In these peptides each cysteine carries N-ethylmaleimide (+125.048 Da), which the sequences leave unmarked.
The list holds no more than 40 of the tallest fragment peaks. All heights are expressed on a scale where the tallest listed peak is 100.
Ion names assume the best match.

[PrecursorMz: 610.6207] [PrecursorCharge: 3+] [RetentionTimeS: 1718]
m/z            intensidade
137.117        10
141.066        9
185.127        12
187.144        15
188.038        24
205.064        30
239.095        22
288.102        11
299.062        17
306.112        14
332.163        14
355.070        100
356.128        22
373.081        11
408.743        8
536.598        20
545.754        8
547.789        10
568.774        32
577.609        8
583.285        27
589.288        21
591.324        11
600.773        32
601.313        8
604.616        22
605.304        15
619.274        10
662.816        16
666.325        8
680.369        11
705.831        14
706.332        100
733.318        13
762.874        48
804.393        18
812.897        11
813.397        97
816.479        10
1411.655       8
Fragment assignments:
185.127  y1
680.369  y5
816.479  y6
408.743  y6++
547.789  y8++
605.304  y9++
662.816  y10++
1411.655  y11
706.332  y11++
762.874  y12++
813.397  y13++
205.064  b2
306.112  b3
804.393  y13-H2O++
141.066  b2-CH4SO
288.102  b3-H2O
589.288  precursor-CH4SO+++
604.616  precursor-H2O+++
Candidate: GM(ox)TISDDYDK(+8)TEK(+8)ER(+10) [secure, 99%]
Modified residues: oxidation on M2, a heavy SILAC label on K10, a heavy SILAC label on K13 and a heavy SILAC label on R15
Chemical formula: C55[13C]18H118N12[15N]8O31S
Error: +2.4 ppm
Matched intensity: 51%
From protein: Eukaryotic translation initiation factor 5 (eIF5, Q9VXK6)
Position in protein: 246-260
Taxon: Drosophila melanogaster
Order not shown by the fragments: G1-M2, Y8-D9, T11-E14

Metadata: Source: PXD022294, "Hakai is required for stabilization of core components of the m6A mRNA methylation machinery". Taxonomy: Drosophila melanogaster. Sample conditions: strain: S2R+; material: cells; silac mix: Hakai knockdown (heavy) vs lacZ control knockdown (light), forward. The protein sample was treated with trypsin for digestion. The fragmentation method was HCD, and the measurements were made on Q Exactive Plus.